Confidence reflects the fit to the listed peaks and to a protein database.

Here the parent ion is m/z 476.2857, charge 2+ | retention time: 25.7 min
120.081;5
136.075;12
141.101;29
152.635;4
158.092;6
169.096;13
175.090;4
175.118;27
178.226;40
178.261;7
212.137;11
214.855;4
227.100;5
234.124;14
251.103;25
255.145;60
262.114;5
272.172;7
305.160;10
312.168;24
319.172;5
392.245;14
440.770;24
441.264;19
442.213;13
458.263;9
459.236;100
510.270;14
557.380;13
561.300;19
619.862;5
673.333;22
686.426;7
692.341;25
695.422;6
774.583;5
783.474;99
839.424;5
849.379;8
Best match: APPEVALVR - very high, 99%
Theoretical neutral mass: 950.5549 Da
Share of listed intensity explained: 32%
Backbone bonds with an ion: 5 of 8
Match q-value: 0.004
Protein: Uncharacterized protein (I4F81_000713, A0ACC3BJF5)
Protein positions: 295-303
Observed mass: 950.557 Da
Explained peaks: a(2) (141.10) | y(1)-NH3 (158.09) | b(2) (169.10) | y(1) (175.12) | y(7)(2+) (392.25) | y(8)(2+) (440.77) | y(5) (557.38) | y(6) (686.43) | y(7) (783.47)

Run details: The sample was taken from Pyropia haitanensis. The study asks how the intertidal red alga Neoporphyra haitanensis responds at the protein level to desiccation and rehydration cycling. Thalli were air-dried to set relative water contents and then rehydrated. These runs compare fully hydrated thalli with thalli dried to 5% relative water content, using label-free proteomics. Experimental condition: material: thalli; treatment: hydrated (control). Proteolytic enzyme: trypsin. MS/MS on Orbitrap Fusion Lumos, fragmentation by HCD.